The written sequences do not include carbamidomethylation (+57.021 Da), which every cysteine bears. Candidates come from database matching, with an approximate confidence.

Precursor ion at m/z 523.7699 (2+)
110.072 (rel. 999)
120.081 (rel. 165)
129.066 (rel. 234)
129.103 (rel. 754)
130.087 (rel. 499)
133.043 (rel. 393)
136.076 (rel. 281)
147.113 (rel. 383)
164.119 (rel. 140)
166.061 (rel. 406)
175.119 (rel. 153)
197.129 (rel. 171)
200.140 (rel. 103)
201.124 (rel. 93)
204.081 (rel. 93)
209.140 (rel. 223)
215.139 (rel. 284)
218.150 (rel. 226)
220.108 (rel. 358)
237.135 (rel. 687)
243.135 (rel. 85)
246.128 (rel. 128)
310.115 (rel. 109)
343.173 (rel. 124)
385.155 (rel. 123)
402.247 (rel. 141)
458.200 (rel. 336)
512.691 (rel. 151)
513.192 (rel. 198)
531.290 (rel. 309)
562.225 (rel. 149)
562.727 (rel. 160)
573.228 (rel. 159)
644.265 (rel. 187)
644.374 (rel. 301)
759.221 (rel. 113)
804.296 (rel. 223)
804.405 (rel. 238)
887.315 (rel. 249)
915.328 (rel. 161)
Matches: {"ELCLENLR": 0.99}
Monoisotopic mass: 1045.5226 Da
Mass error: +2.5 ppm
Share of listed intensity explained: 20%
Bond coverage: 5 of 7
Protein match: Pericentrin (Pcnt, P48725)
Measured neutral mass: 1045.525 Da
Order taken from the database: E1-L2, N6-L7
Annotated peaks: {"y1": 175.119, "y3": 402.247, "y4": 531.290, "y5": 644.374, "y6": 804.405, "b2": 243.135, "b3-H2O": 385.155, "a2": 215.139, "immonium C(cam)": 133.043}

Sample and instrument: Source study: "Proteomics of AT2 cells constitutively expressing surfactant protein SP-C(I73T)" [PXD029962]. The specimen is from Mus musculus. Experimental condition: strain: C57BL/6J; material: isolated lung alveolar type 2 cells; genotype: Sftpc I73T knock-in (I73T/CreERT). The digest was prepared with trypsin. The mass spectrometer used was Q Exactive HF, with HCD as the fragmentation method.